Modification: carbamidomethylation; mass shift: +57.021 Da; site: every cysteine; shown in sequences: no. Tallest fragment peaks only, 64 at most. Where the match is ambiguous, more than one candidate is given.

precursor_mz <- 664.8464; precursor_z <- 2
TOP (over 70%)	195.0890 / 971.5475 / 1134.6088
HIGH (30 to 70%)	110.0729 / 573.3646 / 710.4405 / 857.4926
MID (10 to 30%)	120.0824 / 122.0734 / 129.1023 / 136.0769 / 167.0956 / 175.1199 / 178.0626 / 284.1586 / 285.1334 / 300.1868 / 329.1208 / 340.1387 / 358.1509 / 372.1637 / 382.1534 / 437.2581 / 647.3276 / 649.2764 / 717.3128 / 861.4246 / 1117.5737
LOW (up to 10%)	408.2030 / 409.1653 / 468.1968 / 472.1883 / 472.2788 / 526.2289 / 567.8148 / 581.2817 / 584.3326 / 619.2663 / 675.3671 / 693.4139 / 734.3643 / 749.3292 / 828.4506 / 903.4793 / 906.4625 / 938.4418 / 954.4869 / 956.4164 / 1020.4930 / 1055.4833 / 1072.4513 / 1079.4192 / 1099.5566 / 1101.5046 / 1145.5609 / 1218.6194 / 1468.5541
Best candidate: GHYNFHSLVVR (prob. 99%)
PTMs: none
Elemental formula: C61H89N19O15
Calculated monoisotopic mass: 1327.6786 Da
Bonds covered: 6 of 10
Observed mass: 1327.678 Da
Order not shown by the fragments: G1-H2, S7-V10
Assignments: 110.07 is imm H, 120.08 is imm F, 136.08 is imm Y, 167.10 is a2, 175.12 is y1, 195.09 is b2, 340.14 is b3-H2O, 358.15 is b3, 472.19 is b4, 567.81 is y9^2, 573.36 is y5, 619.27 is b5, 693.41 is y6-NH3, 710.44 is y6, 857.49 is y7, 938.44 is b8-H2O, 971.55 is y8, 1117.57 is y9-NH3, 1134.61 is y9

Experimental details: The sample was obtained from Oryctolagus cuniculus cuniculus. Experimental condition: strain: paternal line R; material: spermatozoa. The sample was digested using trypsin. Recorded on TripleTOF 5600.